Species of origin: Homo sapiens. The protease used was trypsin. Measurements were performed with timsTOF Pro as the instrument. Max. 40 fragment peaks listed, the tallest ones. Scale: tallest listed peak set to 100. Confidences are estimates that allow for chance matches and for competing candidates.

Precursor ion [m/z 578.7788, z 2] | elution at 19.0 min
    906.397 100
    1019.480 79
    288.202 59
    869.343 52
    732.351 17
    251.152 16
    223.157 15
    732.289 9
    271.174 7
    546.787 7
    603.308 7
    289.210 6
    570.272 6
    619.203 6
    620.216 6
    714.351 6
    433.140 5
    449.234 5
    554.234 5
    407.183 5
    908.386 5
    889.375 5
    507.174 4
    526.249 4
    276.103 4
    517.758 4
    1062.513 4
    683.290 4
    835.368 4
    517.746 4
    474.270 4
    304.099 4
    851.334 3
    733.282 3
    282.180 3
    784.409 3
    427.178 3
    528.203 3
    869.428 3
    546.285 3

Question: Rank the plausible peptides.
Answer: HLC[+71.0371]EEADIR (0.99)

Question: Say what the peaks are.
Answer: 906.397 y7, 1019.480 y8, 288.202 y2, 869.343 b7, 732.351 y6, 251.152 b2, 223.157 a2, 271.174 y2-NH3, 603.308 y5, 433.140 internal C[+71.0371]EE, 554.234 b4, 407.183 b3-H2O, 889.375 y7-NH3, 474.270 y4, 851.334 b7-H2O

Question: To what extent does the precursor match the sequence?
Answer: theoretical_mz=578.7744; error=+7.6 ppm.

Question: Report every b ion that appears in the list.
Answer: b2, b4 and b7.